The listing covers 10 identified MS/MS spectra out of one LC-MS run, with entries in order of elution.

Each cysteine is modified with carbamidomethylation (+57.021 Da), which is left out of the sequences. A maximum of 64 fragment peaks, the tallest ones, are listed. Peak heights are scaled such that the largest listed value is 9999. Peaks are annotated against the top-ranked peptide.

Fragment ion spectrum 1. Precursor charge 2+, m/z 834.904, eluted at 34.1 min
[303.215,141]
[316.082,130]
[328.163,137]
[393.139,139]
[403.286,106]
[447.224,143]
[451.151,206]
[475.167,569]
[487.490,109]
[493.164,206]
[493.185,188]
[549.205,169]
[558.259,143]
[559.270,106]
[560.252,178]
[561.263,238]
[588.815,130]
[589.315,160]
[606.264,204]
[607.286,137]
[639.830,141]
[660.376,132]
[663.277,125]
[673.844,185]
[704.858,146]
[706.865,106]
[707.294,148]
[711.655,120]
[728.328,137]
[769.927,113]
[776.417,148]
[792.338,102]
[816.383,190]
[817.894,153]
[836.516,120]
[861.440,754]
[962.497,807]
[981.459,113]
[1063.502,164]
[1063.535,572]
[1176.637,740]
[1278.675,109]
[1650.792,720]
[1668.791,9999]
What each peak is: y2 303.215; b4-18 475.167; b4 493.185; y10^2 588.815; y10^2 13C 589.315; b5 606.264; y12^2 704.858; y7 861.440; y8 962.497; y9 1063.535; y10 1176.637; prec 1668.791
Call: MEMTLTTSDEQVRK (good)
From protein: Cytochrome c oxidase subunit 3 (SAMN05444388_101255, A0A1M5G4Y6)
Precursor neutral mass: 1667.793 Da

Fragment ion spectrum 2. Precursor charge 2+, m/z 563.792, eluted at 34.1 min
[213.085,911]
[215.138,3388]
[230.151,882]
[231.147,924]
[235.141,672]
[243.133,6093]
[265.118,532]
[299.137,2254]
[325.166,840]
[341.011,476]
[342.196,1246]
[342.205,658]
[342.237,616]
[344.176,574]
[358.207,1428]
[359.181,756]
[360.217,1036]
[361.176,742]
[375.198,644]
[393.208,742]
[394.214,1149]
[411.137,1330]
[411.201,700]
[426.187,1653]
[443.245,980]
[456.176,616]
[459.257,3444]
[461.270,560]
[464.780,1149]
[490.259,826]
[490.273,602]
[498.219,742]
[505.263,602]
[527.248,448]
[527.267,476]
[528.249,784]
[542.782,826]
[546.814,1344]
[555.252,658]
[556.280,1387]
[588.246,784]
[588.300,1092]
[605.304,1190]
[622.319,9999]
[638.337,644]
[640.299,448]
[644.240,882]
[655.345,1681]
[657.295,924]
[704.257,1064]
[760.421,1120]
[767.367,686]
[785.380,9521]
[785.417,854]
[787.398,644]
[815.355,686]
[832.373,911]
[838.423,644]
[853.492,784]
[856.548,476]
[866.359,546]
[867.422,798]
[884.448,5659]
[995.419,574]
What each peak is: y2-17 213.085; a2 215.138; int TK 230.151; b2 243.133; int YT 265.118; b3 342.205; y3 358.207; int YTK-18 375.198; int YTK 393.208; y4 459.257; b4 505.263; int VYYT 527.248; y5 622.319; y6-18 767.367; y6 785.380; y7-17 867.422; y7 884.448
Call: LEVYYTKPN (firm)
From protein: DUF4270 domain-containing protein (SAMN05444388_10815, A0A1M5R535)
Precursor neutral mass: 1125.569 Da

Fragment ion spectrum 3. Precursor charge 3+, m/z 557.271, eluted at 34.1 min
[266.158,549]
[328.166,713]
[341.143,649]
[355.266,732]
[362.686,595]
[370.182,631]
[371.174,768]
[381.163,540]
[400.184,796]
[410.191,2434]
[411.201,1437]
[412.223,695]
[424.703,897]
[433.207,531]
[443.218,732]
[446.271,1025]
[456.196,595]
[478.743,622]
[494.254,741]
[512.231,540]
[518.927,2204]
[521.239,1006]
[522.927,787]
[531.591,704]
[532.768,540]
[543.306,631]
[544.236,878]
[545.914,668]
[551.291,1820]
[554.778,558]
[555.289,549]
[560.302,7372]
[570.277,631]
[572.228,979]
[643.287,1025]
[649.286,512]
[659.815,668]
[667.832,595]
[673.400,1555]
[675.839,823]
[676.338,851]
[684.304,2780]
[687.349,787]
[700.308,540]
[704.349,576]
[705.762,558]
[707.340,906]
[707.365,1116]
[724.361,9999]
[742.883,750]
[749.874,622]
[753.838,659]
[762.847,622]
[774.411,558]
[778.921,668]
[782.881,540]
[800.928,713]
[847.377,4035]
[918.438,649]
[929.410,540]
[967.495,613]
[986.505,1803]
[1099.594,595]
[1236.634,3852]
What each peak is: y6^2 362.686; y7^2 412.223; y4 446.271; int GFNH 456.196; y13^3 518.927; int YDKN 521.239; y11^2 675.839; y11^2 13C 676.338; b6 684.304; y6-17 707.340; y6 724.361; b13-17^2 753.838; b7 847.377; b8-17 929.410; y8 986.505; y9 1099.594; y10 1236.634
Call: DGFNHIYVYDKNGK (firm)
From protein: Dipeptidyl-peptidase-4 (SAMN05444388_101522, A0A1M5GQZ5)
Precursor neutral mass: 1668.791 Da

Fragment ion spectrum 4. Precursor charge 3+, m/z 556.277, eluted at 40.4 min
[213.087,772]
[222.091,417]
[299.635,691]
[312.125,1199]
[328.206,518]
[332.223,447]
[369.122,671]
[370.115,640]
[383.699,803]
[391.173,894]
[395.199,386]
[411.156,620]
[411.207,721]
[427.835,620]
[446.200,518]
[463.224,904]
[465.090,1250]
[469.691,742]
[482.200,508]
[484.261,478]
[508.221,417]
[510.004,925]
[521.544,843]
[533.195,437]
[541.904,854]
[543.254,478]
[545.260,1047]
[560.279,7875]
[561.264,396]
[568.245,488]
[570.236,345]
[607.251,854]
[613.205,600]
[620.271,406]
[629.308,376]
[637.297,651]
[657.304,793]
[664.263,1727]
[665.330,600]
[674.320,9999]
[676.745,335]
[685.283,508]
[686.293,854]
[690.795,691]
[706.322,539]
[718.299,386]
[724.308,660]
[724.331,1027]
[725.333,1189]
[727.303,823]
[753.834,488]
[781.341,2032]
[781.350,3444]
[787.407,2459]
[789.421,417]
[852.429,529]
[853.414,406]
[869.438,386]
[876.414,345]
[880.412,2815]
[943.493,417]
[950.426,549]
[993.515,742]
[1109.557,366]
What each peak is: b8^2 391.173; y4-17 446.200; y4 463.224; y5-17 543.254; b11-18^2 545.260; y5 560.279; b5 568.245; b6-18 607.251; y6-17 657.304; y6 674.320; b7-18 706.322; b7 724.331; b8 781.350; y7 787.407; y8-17 869.438; b9 880.412; y9 943.493; b10 993.515
Call: DHDLSGVGVINPNSSR (good)
From protein: Starch-binding associating with outer membrane (SAMN05444388_11738, A0A1M5VFK1)
Precursor neutral mass: 1665.809 Da

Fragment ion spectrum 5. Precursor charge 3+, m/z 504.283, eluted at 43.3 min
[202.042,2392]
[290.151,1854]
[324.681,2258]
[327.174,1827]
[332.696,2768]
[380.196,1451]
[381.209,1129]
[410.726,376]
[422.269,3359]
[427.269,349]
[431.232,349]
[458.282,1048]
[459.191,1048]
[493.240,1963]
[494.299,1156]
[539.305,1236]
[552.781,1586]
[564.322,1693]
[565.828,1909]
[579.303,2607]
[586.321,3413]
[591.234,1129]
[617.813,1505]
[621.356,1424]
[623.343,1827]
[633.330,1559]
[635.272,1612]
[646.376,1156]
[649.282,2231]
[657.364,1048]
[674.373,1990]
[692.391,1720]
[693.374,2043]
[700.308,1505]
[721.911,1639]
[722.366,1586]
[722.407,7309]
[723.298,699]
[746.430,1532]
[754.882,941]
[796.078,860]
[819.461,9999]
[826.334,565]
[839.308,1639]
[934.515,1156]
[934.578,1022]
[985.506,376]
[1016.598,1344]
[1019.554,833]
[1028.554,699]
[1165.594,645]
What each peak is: b5^2 290.151; y3 381.209; y4 494.299; b10^2 565.828; b5 579.303; y5 623.343; b6-18 674.373; b6 692.391; y6 722.407; y7 819.461
Call: AKNHQIPVEIFSK (firm)
From protein: Phosphoribosylglycinamide formyltransferase (purN, A0A1M5HCP1)
Precursor neutral mass: 1509.827 Da

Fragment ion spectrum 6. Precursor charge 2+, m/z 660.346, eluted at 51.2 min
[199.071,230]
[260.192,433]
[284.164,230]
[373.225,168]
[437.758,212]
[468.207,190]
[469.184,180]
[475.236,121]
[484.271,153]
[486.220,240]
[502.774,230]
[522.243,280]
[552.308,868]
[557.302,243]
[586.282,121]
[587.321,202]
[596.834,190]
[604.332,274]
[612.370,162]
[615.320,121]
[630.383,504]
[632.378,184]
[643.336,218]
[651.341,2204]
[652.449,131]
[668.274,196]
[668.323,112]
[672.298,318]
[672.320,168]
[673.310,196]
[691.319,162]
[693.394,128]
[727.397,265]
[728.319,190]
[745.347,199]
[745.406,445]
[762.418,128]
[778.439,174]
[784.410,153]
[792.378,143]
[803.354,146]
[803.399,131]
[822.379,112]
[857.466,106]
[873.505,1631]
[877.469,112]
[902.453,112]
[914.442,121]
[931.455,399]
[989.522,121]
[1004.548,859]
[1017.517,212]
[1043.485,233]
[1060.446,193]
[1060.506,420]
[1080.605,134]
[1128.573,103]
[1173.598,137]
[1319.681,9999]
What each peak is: b2-18 199.071; y2 260.192; int DLQE 486.220; y8^2 502.774; b9-17^2 522.243; y9^2 552.308; y10-17^2 587.321; y5-18 612.370; y5 630.383; prec-18^2 651.341; b6-18 672.298; y6-18 727.397; y6 745.406; b7 803.399; y7 873.505; b8-17 914.442; b8 931.455; y8 1004.548; b9-17 1043.485; b9 1060.506; b10 1173.598; prec 1319.681
Call: ESVMKDLQELK (firm)
Precursor neutral mass: 1318.677 Da

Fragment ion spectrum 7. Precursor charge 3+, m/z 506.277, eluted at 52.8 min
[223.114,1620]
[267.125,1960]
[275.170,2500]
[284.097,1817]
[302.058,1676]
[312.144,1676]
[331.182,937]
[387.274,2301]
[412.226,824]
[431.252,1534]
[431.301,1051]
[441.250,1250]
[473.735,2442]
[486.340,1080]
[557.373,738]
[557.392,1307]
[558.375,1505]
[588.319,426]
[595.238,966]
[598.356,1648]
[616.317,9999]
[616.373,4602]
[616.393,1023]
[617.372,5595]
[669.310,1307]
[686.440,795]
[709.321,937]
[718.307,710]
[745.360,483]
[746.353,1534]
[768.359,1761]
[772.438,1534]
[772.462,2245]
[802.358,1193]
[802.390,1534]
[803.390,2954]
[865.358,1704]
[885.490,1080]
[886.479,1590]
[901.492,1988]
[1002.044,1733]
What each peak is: b4 412.226; a6 588.319; y6-18 598.356; b6 616.317; y6 616.373; b7 745.360; y8 772.462; b8 802.390; y9 901.492
Call: TRPGGFEGVGEIGLK (good)
Precursor neutral mass: 1515.809 Da

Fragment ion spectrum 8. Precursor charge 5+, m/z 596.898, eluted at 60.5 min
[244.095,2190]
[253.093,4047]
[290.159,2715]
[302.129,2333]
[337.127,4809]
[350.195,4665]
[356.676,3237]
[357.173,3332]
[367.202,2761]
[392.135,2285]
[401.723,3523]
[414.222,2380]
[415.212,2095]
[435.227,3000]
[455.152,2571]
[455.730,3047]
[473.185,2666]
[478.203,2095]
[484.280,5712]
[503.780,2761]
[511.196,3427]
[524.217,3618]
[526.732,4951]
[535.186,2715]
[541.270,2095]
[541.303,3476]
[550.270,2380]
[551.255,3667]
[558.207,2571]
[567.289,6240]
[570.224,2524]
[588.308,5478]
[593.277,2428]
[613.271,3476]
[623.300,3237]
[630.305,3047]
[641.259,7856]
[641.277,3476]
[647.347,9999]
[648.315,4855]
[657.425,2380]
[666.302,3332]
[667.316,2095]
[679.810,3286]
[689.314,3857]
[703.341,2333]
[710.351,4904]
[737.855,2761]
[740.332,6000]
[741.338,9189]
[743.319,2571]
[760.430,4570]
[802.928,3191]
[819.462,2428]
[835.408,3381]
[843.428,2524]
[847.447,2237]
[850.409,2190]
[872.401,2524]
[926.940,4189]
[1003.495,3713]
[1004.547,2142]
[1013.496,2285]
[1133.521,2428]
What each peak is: int GDAI 357.173; b5 478.203; y4 484.280; int PHDGY 570.224; a6 613.271; b6 641.259; y5 647.347; y11^2 648.315; b13-18^2 679.810; b7 740.332; y6 760.430; y14^2 802.928; b8-18 835.408; b16^2 843.428; y9 1003.495
Call: APHDGYVINANHSPIVYEGDAIYHISK (good)
Precursor neutral mass: 2979.454 Da

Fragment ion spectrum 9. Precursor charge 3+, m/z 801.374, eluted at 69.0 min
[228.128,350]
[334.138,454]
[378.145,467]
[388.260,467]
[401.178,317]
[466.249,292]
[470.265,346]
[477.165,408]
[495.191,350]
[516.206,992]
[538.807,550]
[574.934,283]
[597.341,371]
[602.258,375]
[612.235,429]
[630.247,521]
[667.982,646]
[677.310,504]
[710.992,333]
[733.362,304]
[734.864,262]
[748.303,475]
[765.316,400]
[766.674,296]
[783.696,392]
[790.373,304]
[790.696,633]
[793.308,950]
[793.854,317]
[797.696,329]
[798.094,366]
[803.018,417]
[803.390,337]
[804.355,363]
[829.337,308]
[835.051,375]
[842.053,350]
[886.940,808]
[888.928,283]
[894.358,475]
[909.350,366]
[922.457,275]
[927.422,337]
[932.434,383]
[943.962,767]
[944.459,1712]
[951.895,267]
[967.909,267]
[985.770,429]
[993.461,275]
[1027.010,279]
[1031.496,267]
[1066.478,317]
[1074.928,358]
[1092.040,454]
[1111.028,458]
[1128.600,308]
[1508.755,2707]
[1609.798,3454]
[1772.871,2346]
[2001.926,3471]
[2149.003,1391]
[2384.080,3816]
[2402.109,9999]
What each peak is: int AFD 334.138; y4 388.260; b4 401.178; b5 516.206; y10^2 538.807; a6 602.258; b6-18 612.235; b6 630.247; a7 765.316; b7 793.308; y16^2 886.940; b8 894.358; y17^2 943.962; y17^2 13C 944.459; y19-17^2 1066.478; y14 1508.755; y15 1609.798; y16 1772.871; y18 2001.926; y19 2149.003; prec 2402.109
Call: (pyro)-QAAFDNYTTTDDHGMHIIGLAK (good)
Precursor neutral mass: 2401.100 Da

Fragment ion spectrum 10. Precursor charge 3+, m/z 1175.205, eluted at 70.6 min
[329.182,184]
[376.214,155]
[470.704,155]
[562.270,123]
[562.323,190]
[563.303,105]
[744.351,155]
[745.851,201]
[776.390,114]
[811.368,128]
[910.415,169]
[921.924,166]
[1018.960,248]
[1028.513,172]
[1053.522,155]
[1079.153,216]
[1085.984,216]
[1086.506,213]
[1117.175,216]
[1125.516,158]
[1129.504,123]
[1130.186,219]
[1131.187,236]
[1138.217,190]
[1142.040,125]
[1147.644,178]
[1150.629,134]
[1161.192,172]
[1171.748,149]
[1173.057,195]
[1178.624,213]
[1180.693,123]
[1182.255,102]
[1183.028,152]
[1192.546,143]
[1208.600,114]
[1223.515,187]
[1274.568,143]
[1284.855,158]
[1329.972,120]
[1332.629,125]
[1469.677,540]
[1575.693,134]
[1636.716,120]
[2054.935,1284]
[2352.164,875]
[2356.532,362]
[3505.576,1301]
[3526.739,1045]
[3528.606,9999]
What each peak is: y4 376.214; b8^2 470.704; y14^2 744.351; b7 811.368; y17^2 921.924; b18^2 1018.960; y21^2 1142.040; y22^2 1192.546; b23^2 1274.568; b13 1469.677; y19 2054.935
Call: HNSTEEIESITLDPDHAFPDNNASNNVWTAGK (good)
From protein: Aminopeptidase N-like protein peptidase family M1 (Fjoh_3437, A5FEB2)
Precursor neutral mass: 3522.593 Da

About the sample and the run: Sample source (organism): Flavobacterium johnsoniae. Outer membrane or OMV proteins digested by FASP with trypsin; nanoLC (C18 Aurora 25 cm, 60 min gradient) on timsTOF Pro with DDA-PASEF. The sample: medium: CYE medium. Enzymatic digestion was performed using trypsin. Data were collected on timsTOF Pro.